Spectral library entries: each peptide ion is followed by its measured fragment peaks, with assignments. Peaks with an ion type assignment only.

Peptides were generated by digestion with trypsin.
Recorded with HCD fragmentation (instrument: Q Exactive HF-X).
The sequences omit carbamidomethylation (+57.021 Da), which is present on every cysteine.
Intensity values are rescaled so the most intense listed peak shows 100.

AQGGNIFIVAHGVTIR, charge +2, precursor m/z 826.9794
120.0825	8	Imm-F
171.1152	6	internal-VA
175.1216	21	y1
183.0794	12	b2-NH3
200.1058	28	b2
229.0962	8	internal-GGN
243.1117	7	internal-QGG
342.1798	13	internal-GGNI
389.2557	15	y3
411.1677	21	b5-NH3
428.1950	14	b5
513.2872	17	a6
524.2562	18	b6-NH3
541.2808	22	b6
545.3491	36	y5
556.8423	7	y10²⁺
671.3235	10	b7-NH3
682.4095	41	y6
688.3480	12	b7
753.4476	63	y7
801.4383	6	b8
818.4677	15	parent-NH3²⁺
852.5167	73	y8
965.6039	56	y9
1108.6019	7	b11
1112.6731	100	y10
1225.7584	17	y11
1453.8483	22	y14
Confidence in the match: 0.99

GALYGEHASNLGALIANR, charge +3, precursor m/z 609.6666
101.0729	26	a2
102.0565	12	Imm-E
136.0777	60	Imm-Y
175.1214	26	y1
242.1534	36	b3
360.2037	77	y3
473.2894	100	y4
586.3772	49	y5
657.4141	26	y6
711.8890	13	y14²⁺
714.4349	76	y7
793.4214	27	y15²⁺
1000.4609	26	b10
1241.6035	19	b13
Confidence in the match: 0.99

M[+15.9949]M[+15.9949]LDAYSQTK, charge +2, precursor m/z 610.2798
101.0729	18	Imm-Q
129.1043	100	y1-H2O
130.0882	28	y1-NH3
136.0777	24	Imm-Y
147.1150	46	y1
231.0829	35	b2-CH4SO
248.1645	23	y2
295.0825	67	b2
344.1683	28	b3-CH4SO
358.2130	9	y3-H2O
359.1996	10	y3-NH3
376.2272	10	y3
408.1672	13	b3
463.2576	41	y4
578.2785	28	parent-CH4SO²⁺
601.7721	13	parent-NH3²⁺
626.3223	30	y5
697.3624	38	y6
812.3906	84	y7
925.4777	70	y8
1072.5210	12	y9
Confidence in the match: 0.99